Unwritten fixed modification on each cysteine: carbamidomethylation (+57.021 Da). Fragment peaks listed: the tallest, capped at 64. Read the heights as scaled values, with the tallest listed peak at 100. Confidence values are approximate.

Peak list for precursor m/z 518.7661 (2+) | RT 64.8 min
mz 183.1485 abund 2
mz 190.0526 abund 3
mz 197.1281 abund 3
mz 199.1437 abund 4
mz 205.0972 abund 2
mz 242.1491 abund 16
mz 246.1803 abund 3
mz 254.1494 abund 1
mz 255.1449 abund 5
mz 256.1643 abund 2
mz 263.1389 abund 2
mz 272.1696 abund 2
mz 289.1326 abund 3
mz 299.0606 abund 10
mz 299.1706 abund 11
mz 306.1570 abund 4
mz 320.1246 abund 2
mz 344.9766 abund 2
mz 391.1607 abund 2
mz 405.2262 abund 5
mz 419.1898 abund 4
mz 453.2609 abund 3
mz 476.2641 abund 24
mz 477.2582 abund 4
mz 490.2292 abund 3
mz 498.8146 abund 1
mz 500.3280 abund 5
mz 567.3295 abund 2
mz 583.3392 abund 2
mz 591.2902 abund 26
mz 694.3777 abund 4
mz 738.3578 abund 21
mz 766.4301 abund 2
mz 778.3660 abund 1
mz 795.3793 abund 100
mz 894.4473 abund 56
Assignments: y2 306.1570 | y3 405.2262 | y4 476.2641 | y5 591.2902 | y6 738.3578 | y7 795.3793 | y8 894.4473 | b2 242.1491 | b3 299.1706 | y2-17 289.1326 | int GF 205.0972 | int GFD 320.1246 | int GFDA 391.1607 | int VGFD 419.1898
Rank 1: [Carbamyl]-VVGFDAVMR (confidence 0.99)
Monoisotopic mass: 1035.5172 Da; Precursor error: +0.5 ppm; Share of listed intensity explained: 81%; Bonds covered: 7 of 8; Protein match: Protein transport protein Sec24C (SEC24C, P53992); Protein's organism: Homo sapiens

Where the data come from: Sampled organism(s): Homo sapiens. Proteolysis: trypsin. MS/MS fragmentation: HCD.